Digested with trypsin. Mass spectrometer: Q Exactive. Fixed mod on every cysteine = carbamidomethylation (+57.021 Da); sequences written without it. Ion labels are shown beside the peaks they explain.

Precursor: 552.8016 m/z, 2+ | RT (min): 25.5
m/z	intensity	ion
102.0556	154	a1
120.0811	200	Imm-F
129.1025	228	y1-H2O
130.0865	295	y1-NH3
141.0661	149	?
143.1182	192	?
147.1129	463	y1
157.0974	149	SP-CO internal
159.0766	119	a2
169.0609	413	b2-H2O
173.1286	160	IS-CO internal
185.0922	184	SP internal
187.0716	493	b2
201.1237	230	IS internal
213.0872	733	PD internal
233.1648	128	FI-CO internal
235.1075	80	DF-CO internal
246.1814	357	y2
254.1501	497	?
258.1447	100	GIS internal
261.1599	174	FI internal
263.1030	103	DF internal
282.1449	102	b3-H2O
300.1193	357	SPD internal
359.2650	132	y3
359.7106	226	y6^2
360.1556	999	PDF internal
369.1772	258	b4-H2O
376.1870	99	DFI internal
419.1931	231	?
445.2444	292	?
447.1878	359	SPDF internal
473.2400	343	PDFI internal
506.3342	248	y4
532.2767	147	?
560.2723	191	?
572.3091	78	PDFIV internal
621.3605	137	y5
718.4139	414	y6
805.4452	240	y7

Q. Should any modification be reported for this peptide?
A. Modifications to report: none.

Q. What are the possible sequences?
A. EGISPDFIVK - confident

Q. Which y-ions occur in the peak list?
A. y1, y2, y3, y4, y5, y6 and y7.